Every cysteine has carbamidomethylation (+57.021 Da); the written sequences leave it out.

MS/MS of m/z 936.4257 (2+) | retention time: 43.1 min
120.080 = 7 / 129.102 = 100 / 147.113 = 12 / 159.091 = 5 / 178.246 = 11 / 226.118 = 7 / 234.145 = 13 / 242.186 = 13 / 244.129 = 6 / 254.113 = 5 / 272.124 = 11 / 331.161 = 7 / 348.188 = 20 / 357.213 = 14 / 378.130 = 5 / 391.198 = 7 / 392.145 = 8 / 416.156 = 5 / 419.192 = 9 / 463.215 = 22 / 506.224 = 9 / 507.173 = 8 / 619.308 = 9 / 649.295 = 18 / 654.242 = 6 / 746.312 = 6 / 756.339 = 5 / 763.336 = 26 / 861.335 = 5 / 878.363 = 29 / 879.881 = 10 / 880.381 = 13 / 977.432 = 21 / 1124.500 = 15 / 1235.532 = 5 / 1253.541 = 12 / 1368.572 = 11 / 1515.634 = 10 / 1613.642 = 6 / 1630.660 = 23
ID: IKDFDEFVDNWDNSK (near certain, 99%)
Monoisotopic mass: 1870.8374 Da
Mass error: -0.3 ppm
Share of listed intensity explained: 90%
Bonds covered: 14 of 14
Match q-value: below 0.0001
Measured neutral mass: 1870.837 Da
Stretches of unproven order: none
Ions assigned:
129.102,y1-H2O
878.363,y7
763.336,y6
1630.660,y13
463.215,y4
977.432,y8
348.188,y3
649.295,y5
1124.500,y9
357.213,b3
234.145,y2
880.381,y14²⁺ M+1
242.186,b2
1253.541,y10
147.113,y1
1368.572,y11
879.881,y14²⁺
1515.634,y12
506.224,int. KDFD
619.308,b5
507.173,int. DFDE
392.145,int. FDE
120.080,imm. F
331.161,y3-NH3
391.198,int. KDF
1613.642,y13-NH3
244.129,int. KD
746.312,y6-NH3
416.156,int. DNW
159.091,imm. W
1235.532,y10-H2O
861.335,y7-NH3
378.130,int. DFD

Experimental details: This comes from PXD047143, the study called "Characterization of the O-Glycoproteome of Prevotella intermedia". The specimen is from Prevotella intermedia ATCC 25611 = DSM 20706. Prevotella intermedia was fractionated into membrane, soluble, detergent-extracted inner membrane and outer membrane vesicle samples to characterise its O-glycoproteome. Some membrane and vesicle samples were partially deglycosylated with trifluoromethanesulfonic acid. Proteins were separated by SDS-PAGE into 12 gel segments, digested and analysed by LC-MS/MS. The sample: strain: ATCC 25611. Proteolysis was carried out with trypsin. MS instrument: Orbitrap Fusion Lumos.